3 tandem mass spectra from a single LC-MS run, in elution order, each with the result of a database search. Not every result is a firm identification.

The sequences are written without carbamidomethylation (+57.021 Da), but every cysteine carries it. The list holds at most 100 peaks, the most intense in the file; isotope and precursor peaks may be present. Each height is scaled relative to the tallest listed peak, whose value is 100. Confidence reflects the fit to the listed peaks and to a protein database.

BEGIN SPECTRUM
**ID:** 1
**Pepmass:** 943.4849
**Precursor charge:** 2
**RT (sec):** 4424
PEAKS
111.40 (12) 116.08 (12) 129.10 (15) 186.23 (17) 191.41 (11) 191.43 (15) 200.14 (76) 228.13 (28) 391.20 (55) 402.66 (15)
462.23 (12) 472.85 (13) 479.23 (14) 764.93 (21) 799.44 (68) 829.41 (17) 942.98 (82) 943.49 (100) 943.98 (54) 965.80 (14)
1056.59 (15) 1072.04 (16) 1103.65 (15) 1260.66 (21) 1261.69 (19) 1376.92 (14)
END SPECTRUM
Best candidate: KGRSEQLIPGSTGSPESR
Confidence in the match: 55%
Peak labels: {"391.20": "y3+", "799.44": "b7+", "943.49": "precursor++"}

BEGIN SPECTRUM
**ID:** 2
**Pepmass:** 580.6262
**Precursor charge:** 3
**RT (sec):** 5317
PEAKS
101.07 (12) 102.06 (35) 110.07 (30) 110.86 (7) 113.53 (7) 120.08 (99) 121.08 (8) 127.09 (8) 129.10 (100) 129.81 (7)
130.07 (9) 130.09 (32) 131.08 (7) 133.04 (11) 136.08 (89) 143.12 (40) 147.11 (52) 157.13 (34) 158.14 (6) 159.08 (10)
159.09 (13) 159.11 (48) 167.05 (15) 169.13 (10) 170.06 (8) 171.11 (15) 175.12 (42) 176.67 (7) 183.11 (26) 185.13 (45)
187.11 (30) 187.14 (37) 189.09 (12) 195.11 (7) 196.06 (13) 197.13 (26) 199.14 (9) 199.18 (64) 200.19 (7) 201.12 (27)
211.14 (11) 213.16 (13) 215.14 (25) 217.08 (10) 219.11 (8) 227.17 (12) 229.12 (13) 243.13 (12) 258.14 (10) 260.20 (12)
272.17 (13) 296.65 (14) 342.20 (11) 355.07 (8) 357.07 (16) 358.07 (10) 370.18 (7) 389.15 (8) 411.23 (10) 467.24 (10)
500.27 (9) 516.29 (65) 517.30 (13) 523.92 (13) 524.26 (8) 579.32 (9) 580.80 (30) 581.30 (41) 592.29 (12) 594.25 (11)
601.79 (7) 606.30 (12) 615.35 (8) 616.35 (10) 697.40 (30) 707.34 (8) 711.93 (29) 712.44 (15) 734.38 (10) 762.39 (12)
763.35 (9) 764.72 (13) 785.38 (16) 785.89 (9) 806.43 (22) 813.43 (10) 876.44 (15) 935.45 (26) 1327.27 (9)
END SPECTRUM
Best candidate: no peptide assigned

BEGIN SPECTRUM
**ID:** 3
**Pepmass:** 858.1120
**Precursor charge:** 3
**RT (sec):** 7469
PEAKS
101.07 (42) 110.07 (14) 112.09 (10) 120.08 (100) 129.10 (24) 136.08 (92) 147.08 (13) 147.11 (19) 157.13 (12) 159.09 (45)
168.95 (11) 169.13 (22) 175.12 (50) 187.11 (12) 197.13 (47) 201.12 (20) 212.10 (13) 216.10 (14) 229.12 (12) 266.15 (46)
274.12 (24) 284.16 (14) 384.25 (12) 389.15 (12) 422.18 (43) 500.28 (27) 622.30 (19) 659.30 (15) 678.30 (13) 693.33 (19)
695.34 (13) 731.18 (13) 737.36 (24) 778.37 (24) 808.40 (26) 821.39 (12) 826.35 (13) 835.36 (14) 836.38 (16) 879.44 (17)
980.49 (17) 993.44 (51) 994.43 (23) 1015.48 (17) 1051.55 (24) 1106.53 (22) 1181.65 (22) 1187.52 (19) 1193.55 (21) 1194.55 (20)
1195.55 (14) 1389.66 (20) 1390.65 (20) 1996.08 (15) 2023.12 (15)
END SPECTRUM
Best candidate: unidentified

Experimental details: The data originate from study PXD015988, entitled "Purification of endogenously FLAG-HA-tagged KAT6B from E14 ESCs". The sample was obtained from Mus musculus. The sample: strain: E14 embryonic stem cells; material: nuclear extract; genotype: endogenous N-terminal FLAG-HA-tagged Kat6b; treatment: FLAG affinity purification, bait KAT6B; extract: anti-FLAG pull-down eluate, in-gel trypsin digest. The enzyme used for digestion was trypsin. The fragmentation method was HCD, and the measurements were made on Orbitrap Fusion Lumos.